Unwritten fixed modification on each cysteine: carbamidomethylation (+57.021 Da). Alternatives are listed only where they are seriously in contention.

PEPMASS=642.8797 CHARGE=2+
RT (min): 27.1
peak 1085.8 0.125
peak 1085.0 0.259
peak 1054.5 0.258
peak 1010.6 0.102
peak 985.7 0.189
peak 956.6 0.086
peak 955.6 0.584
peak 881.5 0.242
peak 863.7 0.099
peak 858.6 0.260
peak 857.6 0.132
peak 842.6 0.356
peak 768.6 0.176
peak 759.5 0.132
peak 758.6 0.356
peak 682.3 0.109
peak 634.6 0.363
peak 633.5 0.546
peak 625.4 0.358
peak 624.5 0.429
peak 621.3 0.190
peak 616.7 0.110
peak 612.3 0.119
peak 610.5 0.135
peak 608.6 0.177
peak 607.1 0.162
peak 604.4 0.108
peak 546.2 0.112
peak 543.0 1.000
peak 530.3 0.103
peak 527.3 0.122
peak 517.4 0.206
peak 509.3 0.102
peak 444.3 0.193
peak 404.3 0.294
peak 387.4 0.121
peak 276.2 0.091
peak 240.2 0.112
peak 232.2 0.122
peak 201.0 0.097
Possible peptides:
1. TVVQVQIIQEK, 0.99
PTMs: none; Theoretical neutral mass: 1283.7449 Da; Explained intensity: 41%; Bond coverage: 7 of 10; Neutral mass: 1283.745 Da; Order taken from the database: T1-V2, Q6-I7, E10-K11
Peak identities:
peak 1085.8 0.125 n/a
peak 1085.0 0.259 n/a
peak 1054.5 0.258 n/a
peak 1010.6 0.102 n/a
peak 985.7 0.189 y8
peak 956.6 0.086 n/a
peak 955.6 0.584 n/a
peak 881.5 0.242 b8
peak 863.7 0.099 n/a
peak 858.6 0.260 n/a
peak 857.6 0.132 y7
peak 842.6 0.356 n/a
peak 768.6 0.176 b7
peak 759.5 0.132 y6 iso1
peak 758.6 0.356 y6
peak 682.3 0.109 n/a
peak 634.6 0.363 n/a
peak 633.5 0.546 p-H2O 2+
peak 625.4 0.358 n/a
peak 624.5 0.429 n/a
peak 621.3 0.190 n/a
peak 616.7 0.110 n/a
peak 612.3 0.119 n/a
peak 610.5 0.135 n/a
peak 608.6 0.177 n/a
peak 607.1 0.162 n/a
peak 604.4 0.108 n/a
peak 546.2 0.112 n/a
peak 543.0 1.000 y9 2+
peak 530.3 0.103 n/a
peak 527.3 0.122 b5
peak 517.4 0.206 y4
peak 509.3 0.102 n/a
peak 444.3 0.193 n/a
peak 404.3 0.294 y3
peak 387.4 0.121 y3-NH3
peak 276.2 0.091 y2
peak 240.2 0.112 n/a
peak 232.2 0.122 n/a
peak 201.0 0.097 n/a

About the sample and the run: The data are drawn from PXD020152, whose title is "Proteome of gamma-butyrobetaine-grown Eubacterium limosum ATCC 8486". The origin of the sample is Eubacterium limosum. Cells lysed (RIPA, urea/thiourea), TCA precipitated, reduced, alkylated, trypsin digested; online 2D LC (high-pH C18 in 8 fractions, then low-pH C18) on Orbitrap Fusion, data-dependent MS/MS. Sample conditions: strain: ATCC 8486; genome: CP019962.1; material: cells; treatment: gamma-butyrobetaine as growth substrate; dose: 50 mM; medium: defined anaerobic low salt medium. Enzymatic digestion was performed using trypsin. Note that the instrument was Orbitrap Fusion. Fragment masses are of low resolution, good to about 0.5 m/z.